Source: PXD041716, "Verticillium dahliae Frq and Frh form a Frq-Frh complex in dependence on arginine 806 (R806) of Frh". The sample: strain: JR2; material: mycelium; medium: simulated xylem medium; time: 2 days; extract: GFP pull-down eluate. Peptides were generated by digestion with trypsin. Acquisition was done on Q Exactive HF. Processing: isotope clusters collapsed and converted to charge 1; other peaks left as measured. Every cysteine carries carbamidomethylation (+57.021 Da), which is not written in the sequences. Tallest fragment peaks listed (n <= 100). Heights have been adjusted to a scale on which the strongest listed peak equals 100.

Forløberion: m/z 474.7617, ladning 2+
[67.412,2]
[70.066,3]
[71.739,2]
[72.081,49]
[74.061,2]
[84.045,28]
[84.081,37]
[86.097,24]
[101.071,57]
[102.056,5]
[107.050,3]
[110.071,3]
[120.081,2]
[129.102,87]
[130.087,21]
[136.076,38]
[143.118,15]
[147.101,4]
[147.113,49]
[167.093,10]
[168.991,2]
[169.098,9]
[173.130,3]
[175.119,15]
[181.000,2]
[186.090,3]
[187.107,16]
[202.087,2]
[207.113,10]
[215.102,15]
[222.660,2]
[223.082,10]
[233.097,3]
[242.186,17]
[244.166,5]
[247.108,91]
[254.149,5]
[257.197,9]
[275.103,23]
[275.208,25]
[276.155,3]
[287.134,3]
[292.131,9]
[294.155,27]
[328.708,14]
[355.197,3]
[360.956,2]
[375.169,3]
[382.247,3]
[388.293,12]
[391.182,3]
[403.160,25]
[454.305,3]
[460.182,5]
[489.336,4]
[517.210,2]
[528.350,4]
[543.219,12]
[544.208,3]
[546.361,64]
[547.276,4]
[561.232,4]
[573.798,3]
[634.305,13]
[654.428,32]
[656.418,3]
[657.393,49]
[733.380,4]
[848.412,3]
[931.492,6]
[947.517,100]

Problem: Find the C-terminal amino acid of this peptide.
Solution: K, lysine.

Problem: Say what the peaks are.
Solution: y1 +K (147.113) | y2 +K (275.208) | y3 +L (388.293) | y4 +T (489.336) | y5 +G (546.361) | b2 +[-17.0265]-QY (275.103) | b3 +Q (403.160) | b4 +G (460.182) | b5 +T (561.232) | y1-H2O (129.102) | y1-NH3 (130.087) | y2-H2O (257.197) | y5-H2O (528.350) | y6-NH3 (657.393) | y6-H2O²⁺ (328.708) | b5-H2O (543.219) | b5-NH3 (544.208) | a1 (84.045) | a2 (247.108) | a3 (375.169) | int. LK (242.186) | int. QGT (287.134) | int. YQ (292.131) | imm(T) (74.061) | imm(K-NH3) (84.081) | imm(L/I) (86.097) | imm(Q) (101.071) | imm(Y) (136.076)

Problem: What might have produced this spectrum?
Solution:
1. [-17.0265]-QYQGTLKK | 99%

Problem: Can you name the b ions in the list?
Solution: b2, b3, b4 and b5.

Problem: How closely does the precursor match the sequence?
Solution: The m/z calculates to 474.7611, so the error is +1.3 ppm.

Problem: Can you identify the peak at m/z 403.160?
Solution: m/z 403.160 is assigned as b3, that is, the first 3 residues (QYQ), charge 1+.